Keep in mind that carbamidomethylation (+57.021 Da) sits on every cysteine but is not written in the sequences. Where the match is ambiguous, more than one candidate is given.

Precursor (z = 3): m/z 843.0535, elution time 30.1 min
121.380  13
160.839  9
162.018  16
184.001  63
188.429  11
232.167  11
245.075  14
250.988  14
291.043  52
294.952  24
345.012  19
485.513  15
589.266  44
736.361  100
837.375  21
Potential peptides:
* DEVSHLQSGSHLANNSDPESTFR - tentative
Explained peaks: 245.075: b2 | 589.266: b11 2+ | 736.361: y6 | 837.375: precursor-NH3 3+

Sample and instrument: Taxon: Homo sapiens. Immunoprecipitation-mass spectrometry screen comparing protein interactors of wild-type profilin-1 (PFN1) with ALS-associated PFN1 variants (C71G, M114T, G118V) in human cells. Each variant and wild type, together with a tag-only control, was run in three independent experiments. Enzyme used for proteolysis: trypsin. The measurements used Q Exactive as the mass spectrometer and HCD for fragmentation.